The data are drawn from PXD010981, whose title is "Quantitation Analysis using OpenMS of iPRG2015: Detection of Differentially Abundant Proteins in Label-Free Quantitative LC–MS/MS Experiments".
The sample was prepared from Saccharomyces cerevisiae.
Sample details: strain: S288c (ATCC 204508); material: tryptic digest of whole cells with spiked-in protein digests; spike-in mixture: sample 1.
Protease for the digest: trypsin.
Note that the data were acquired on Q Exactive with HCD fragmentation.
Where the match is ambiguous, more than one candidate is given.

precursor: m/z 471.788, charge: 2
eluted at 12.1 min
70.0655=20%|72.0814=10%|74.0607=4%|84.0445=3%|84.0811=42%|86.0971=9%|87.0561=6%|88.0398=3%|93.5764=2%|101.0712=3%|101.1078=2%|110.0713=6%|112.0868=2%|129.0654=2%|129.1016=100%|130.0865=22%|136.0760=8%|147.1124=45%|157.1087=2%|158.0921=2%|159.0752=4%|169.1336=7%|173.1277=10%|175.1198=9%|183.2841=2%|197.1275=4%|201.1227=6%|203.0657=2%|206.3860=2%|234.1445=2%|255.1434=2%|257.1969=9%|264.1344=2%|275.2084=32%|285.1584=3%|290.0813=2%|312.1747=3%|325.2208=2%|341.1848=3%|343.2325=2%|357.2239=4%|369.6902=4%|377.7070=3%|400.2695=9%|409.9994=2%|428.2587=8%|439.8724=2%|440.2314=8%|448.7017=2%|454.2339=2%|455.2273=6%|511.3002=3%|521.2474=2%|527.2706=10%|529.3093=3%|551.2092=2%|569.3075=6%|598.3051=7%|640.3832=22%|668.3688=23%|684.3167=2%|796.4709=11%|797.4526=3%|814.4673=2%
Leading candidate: RTVDPVKK
Assignment confidence: 0.90
Modified residues: none
Chemical formula: C41H75N13O12
Intensity explained: 67%
Cleavages seen: 4 of 7
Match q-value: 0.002
Neutral mass: 941.561 Da
Residues whose order the peaks leave open: R1-V3, D4-P5
Fragment matches: [(70.07, "imm P"), (72.08, "imm V"), (74.06, "imm T"), (84.08, "imm K-NH3"), (88.04, "imm D"), (101.11, "imm K"), (112.09, "imm R-NH3"), (129.10, "y1-H2O"), (130.09, "y1-NH3"), (147.11, "y1"), (257.20, "y2-H2O"), (275.21, "y2"), (285.16, "b5(2+)"), (357.22, "b3"), (454.23, "b4-H2O"), (455.23, "b4-NH3"), (569.31, "b5"), (640.38, "a6"), (668.37, "b6"), (796.47, "b7")]